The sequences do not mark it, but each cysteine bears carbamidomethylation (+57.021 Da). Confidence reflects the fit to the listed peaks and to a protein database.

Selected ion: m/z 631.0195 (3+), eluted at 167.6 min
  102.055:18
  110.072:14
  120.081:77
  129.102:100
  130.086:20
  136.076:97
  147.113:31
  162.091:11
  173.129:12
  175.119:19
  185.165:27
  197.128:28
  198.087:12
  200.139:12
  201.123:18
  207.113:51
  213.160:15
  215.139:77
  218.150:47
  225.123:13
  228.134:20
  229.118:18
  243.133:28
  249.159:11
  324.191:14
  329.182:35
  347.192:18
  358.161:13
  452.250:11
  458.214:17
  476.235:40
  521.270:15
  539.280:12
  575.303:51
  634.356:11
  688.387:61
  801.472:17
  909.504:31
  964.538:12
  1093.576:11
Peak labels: a1 = 102.055, y1-H2O = 129.102, y1-NH3 = 130.086, imm. Y = 136.076, y1 = 147.113, int LV-CO = 185.165, y2-H2O = 200.139, y2-NH3 = 201.123, int LV = 213.160, a2 = 215.139, y2 = 218.150, b2-H2O = 225.123, int VQ = 228.134, int VE = 229.118, b2 = 243.133, b3-H2O = 324.191, y3-H2O = 329.182, y3 = 347.192, int VEE = 358.161, b4-H2O = 452.250, y4 = 476.235, b5-H2O = 539.280, y5 = 575.303, y6 = 688.387, y7 = 801.472, b8-H2O = 909.504, y8 = 964.538, y9 = 1093.576
First choice: ELVQSLKEYILVEEAK [very strong]
Mods: none; Chemical formula: C86H143N19O28; Explained intensity: 76%; Backbone bonds with an ion: 10 of 15; Protein match: Prolyl 4-hydroxylase subunit alpha-2 (P4HA2, O15460); Location: 39-54

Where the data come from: Sample from Homo sapiens. Sample conditions: material: primary fibroblasts; treatment: untreated control; extract: cytoplasmic fraction; method: LC-MS/MS data-dependent, Q Exactive, label-free. For digestion, trypsin was used. Fragmentation used: HCD.